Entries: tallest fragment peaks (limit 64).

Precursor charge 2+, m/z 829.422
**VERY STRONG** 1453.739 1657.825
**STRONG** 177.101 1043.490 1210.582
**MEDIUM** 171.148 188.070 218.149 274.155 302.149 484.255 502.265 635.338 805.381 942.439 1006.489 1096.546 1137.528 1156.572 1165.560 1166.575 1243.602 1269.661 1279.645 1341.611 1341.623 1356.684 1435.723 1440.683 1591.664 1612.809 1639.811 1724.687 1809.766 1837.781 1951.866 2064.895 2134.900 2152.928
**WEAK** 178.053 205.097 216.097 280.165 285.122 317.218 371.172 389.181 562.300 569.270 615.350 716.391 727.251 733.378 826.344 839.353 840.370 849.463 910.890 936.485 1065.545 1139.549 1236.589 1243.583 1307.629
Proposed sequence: (+57.02)-FPSLLTHNENMVAK
Probability correct: 80%
Close rivals: anything else (20%)
What each peak is:
a1 177.101
b1 205.097
y2 218.149
a2 274.155
b2 302.149
y3 317.218
b3-H2O 371.172
b3 389.181
b8++ 484.255
b4 502.265
y5 562.300
b5 615.350
y11++ 635.338
b6 716.391
y7 805.381
y8 942.439
y9 1043.490
b9 1096.546
y10-NH3 1139.549
y10 1156.572
b10 1210.582
y11 1269.661
b11 1341.623
y12 1356.684
y13-H2O 1435.723
b12 1440.683
y13 1453.739
p 1657.825

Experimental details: In terms of species, the sample is from Mus musculus. Protease for the digest: trypsin. Mass spectrometer: Orbitrap Fusion Lumos. Multiply charged fragments may be listed at their singly charged m/z, since the data were charge-deconvoluted.